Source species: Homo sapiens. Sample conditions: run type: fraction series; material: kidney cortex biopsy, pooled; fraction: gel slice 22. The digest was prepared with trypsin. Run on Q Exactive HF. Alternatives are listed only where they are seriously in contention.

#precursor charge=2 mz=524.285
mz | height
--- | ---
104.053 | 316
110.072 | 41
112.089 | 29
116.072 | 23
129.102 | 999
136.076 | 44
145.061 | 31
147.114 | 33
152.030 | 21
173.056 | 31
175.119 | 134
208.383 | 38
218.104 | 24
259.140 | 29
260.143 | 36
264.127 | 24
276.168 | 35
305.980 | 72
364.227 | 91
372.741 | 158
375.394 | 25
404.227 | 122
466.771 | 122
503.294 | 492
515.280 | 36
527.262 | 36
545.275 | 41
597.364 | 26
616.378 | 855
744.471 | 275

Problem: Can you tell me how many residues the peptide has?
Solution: The peptide has 9 residues.

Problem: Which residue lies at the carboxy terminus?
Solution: Arginine, i.e. R.

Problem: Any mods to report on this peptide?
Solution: The answer is no.

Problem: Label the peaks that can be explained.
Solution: 175.119 = y1 +R, 276.168 = y2 +T, 404.227 = y3 +Q, 503.294 = y4 +V, 616.378 = y5 +L, 744.471 = y6 +K, 372.741 = y6²⁺, 466.771 = y8²⁺ +GM, 173.056 = b2 +DG, 545.275 = b5 +MKL, 259.140 = y2-NH3, 364.227 = y6-NH3²⁺, 527.262 = b5-H2O, 145.061 = a2, 515.280 = precursor-H2O²⁺, 260.143 = MK internal, 104.053 = imm M

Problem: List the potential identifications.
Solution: DGMKLVQTR
Certainty: 99%
Next best: none

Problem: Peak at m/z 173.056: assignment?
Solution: m/z 173.056 is labelled b2, which refers to the first 2 residues (DG), charge 1+.

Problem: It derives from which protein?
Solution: Glutathione S-transferase A1 (GSTA1, P08263), residues 61 to 69 (not unique: other genes encoding it, 4).